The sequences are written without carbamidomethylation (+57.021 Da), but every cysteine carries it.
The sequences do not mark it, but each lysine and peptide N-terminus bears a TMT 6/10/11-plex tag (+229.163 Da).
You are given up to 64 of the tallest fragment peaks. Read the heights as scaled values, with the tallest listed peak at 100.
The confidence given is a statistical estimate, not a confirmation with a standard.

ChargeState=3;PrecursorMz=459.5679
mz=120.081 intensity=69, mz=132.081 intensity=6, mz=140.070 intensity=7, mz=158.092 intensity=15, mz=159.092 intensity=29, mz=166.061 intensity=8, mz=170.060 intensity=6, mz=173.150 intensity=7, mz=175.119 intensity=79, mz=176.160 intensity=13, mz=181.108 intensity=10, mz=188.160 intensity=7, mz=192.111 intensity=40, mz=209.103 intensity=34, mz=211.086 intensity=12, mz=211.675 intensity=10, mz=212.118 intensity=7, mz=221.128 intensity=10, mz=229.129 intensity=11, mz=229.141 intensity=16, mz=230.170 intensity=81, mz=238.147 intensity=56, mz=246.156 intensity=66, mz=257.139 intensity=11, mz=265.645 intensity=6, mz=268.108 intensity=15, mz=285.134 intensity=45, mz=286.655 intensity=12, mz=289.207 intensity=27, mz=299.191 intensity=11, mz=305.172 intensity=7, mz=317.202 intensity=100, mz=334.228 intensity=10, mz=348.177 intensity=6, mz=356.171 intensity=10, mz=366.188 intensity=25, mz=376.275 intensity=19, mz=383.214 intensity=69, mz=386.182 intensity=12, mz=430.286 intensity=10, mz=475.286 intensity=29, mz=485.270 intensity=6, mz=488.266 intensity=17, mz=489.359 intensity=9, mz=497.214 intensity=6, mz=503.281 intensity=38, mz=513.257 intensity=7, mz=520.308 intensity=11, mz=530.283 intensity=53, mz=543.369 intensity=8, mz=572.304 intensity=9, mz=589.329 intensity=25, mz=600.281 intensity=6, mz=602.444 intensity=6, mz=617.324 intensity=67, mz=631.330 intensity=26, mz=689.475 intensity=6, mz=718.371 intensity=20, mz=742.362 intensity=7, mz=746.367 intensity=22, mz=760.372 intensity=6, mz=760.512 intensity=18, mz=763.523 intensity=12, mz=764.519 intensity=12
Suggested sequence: SWNETFHAR [0.99]
Modified residues: only the fixed ones
Elemental formula: C59[13C]4H90N17[15N]O17
Calculated mass: 1375.6836 Da
Error: -1.2 ppm
Explained intensity: 74%
Backbone bonds with an ion: 8 of 8
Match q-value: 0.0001
From protein: ATP synthase peripheral stalk subunit d, mitochondrial (Atp5pd, Q9DCX2)
Order not fixed by the main ion series: none
Annotation: [(120.081, "immonium F"), (158.092, "y_1-NH3"), (159.092, "immonium W"), (175.119, "y_1"), (181.108, "internal HA-CO"), (192.111, "y_3^2"), (209.103, "internal HA"), (229.129, "y_2-NH3"), (230.170, "whole tag"), (246.156, "y_2"), (257.139, "internal FH-CO"), (265.645, "y_4^2"), (285.134, "internal FH"), (289.207, "a_1"), (317.202, "b_1"), (356.171, "internal FHA"), (366.188, "y_3-NH3"), (383.214, "y_3"), (386.182, "internal TFH"), (475.286, "a_2"), (485.270, "b_2-H2O"), (503.281, "b_2"), (513.257, "y_4-NH3"), (530.283, "y_4"), (589.329, "a_3"), (617.324, "b_3"), (631.330, "y_5"), (718.371, "a_4"), (742.362, "y_6-H2O"), (746.367, "b_4"), (760.372, "y_6")]

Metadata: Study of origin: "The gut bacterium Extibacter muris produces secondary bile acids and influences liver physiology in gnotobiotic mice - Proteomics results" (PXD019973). The origin of the sample is Mus musculus. Conditions of this sample: material: liver. The protease used was trypsin. Instrument used: Q Exactive HF.